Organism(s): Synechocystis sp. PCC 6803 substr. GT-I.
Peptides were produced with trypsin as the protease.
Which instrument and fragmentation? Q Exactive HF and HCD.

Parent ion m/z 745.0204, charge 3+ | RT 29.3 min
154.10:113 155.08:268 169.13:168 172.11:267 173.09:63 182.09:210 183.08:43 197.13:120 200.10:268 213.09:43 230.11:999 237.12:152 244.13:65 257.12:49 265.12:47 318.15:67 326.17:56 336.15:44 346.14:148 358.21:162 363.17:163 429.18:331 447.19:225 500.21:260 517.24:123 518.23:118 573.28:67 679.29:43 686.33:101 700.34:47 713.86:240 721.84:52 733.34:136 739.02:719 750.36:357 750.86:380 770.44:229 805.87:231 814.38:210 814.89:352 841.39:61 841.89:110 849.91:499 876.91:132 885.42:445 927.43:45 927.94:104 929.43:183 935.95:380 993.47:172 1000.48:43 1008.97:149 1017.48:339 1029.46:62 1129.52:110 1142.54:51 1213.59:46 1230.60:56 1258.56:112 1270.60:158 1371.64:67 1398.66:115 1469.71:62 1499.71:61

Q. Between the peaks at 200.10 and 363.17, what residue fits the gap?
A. Peak-to-peak difference 163.07; matches tyrosine (Y), residue mass 163.06.

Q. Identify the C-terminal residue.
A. Asparagine, symbol N.

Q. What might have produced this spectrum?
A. QAYTAAQGALEEANRGEDKPN - 99%

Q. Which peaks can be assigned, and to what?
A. int. TA-H2O 155.08; a2 172.11; int. TA 173.09; b2-H2O 182.09; b2-NH3 183.08; b2 200.10; y2-NH3 213.09; y2 230.11; y4^2 237.12; int. DK 244.13; int. AQG 257.12; int. YT 265.12; int. AYT-H2O 318.15; int. AYT 336.15; b3-NH3 346.14; y3 358.21; b3 363.17; b4-NH3 447.19; b5-H2O 517.24; b5-NH3 518.23; y12^2 686.33; y13^2 721.84; precursor-H2O^3 739.02; y14^2 750.36; y14^2 M+1 750.86; y15-NH3^2 805.87; y15^2 814.38; y15^2 M+1 814.89; y16-NH3^2 841.39; y16-NH3^2 M+1 841.89; y16^2 849.91; y17-NH3^2 876.91; y17^2 885.42; y18-NH3^2 927.43; y18^2 935.95; b19-H2O^2 993.47; y9 1000.48; y19-NH3^2 1008.97; y19^2 1017.48; y10 1129.52; y11 1258.56; y12 1371.64; y14 1499.71

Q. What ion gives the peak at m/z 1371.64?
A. Peak at m/z 1371.64, assigned y12: the last 12 residues (LEEANRGEDKPN), charge 1+.

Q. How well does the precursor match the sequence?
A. The calculated m/z equals 745.0208; accordingly, the error equals -0.6 ppm.

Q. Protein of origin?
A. ATP synthase epsilon chain (atpC, P26533), residues 94 to 114.